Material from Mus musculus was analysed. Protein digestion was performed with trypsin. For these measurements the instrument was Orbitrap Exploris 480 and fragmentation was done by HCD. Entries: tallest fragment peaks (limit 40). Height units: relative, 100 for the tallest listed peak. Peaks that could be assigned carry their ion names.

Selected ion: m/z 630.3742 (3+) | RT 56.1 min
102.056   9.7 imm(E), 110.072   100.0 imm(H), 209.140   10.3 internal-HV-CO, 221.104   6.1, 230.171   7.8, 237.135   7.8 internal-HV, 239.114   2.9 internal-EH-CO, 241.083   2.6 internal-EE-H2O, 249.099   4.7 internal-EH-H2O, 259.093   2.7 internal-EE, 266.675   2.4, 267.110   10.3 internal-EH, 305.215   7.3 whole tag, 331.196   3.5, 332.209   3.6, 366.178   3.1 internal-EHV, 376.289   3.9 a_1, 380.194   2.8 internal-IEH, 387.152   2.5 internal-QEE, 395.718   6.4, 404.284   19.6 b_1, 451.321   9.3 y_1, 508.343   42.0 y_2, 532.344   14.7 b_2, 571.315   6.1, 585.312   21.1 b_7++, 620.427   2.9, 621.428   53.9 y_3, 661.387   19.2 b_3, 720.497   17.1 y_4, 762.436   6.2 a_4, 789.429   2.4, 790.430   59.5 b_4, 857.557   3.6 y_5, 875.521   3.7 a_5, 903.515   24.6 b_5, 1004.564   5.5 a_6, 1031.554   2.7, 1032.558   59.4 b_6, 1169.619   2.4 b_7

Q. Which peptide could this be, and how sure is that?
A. (tmtpro)-VQEEIEHVIGK(tmtpro) 99%

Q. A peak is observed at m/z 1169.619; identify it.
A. What appears at m/z 1169.619 is b_7, namely the first 7 residues (VQEEIEH), charge 1+.